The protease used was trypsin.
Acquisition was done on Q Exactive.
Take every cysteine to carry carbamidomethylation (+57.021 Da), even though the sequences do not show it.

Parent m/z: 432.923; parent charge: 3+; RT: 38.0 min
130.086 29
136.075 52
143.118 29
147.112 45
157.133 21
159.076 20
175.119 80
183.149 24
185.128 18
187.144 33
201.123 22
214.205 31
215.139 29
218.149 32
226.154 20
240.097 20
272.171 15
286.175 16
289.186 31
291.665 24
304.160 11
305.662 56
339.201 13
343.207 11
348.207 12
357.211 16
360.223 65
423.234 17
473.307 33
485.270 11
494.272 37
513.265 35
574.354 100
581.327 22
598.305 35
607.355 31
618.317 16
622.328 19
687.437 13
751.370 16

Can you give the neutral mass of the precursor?
1295.747 Da; that is (m/z − 1.00728) times 3.

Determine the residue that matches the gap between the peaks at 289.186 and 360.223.
Between the peaks lies a gap of 71.037, matching alanine (A), for which the residue mass is 71.037.

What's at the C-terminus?
Lysine (K).

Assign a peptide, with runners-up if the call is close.
PKTGEPLTIAAAK
Reliability: 99%

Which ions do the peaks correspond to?
y_1-NH3: 130.086
y_1: 147.112
internal IA-CO: 157.133
internal TG: 159.076
internal IA: 185.128
internal LT-CO: 187.144
y_2-NH3: 201.123
internal LT: 215.139
y_2: 218.149
b_2: 226.154
internal TIA: 286.175
y_3: 289.186
b_6(2+): 305.662
internal TIAA: 357.211
y_4: 360.223
y_5: 473.307
a_5: 485.270
b_5: 513.265
y_6: 574.354
y_7: 687.437

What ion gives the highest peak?
m/z 574.354, ion y_6, the last 6 residues (TIAAAK), charge 1+.

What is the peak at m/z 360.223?
mz=360.223; ion=y_4; description=the last 4 residues (AAAK), charge 1+